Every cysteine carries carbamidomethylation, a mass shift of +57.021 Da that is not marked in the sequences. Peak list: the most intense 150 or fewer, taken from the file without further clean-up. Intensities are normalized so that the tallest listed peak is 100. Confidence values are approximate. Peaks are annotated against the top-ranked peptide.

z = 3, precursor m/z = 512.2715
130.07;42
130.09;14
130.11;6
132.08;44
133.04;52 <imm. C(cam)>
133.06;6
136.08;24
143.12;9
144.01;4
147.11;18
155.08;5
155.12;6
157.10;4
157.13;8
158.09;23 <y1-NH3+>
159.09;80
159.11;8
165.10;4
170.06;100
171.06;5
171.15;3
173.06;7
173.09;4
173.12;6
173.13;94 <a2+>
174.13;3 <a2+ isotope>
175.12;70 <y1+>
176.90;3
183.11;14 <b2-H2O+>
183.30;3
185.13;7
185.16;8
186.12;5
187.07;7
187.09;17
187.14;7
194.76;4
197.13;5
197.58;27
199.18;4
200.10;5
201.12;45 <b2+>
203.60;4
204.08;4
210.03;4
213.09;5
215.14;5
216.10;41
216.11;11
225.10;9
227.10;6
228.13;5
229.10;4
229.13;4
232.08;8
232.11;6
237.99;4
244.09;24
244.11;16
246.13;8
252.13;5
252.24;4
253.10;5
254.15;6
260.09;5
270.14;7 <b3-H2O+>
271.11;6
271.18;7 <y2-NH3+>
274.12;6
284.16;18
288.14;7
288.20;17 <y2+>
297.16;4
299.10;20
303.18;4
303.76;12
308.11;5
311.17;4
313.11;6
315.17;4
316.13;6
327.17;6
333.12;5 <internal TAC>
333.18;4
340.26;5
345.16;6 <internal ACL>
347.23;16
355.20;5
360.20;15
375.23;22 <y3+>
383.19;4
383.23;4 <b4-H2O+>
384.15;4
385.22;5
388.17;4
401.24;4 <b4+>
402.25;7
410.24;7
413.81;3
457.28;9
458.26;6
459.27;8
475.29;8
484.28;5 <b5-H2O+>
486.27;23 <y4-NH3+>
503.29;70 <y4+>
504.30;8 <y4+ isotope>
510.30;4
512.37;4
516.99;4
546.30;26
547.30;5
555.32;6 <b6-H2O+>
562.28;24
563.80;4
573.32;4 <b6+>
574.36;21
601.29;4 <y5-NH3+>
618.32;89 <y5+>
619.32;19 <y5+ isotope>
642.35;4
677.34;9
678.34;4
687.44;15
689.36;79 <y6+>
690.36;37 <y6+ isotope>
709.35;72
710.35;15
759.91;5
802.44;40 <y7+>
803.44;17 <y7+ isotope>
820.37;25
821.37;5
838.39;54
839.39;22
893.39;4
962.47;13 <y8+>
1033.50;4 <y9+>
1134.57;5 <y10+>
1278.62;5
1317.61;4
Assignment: VTSLTACLADQSLR - high, 99%
Chemical formula: C63H111N19O23S; Mass error: +6.9 ppm; Bond coverage: 11 of 13; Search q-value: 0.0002; From protein: Thy-1 membrane glycoprotein (THY1, A0A9L0TJ45); Organism: Equus caballus; Measured neutral mass: 1533.793 Da; Order not shown by the fragments: V1-T2, S3-L4
Likely interfering peptide: GDSIDQCALVQSIK/3 at m/z 511.93, with y1+ 147.11 | b2+ 173.06 | b3+ 260.09 | y3+ 347.23 | y4+ 475.29 | y5+ 574.36 | y6+ 687.44

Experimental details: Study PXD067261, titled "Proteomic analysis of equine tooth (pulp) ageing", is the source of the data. The specimen is from Equus caballus. Sample conditions: material: dental pulp of cheek tooth; extract: guanidine hydrochloride extract. The enzyme used for digestion was trypsin. Recorded on Q Exactive HF.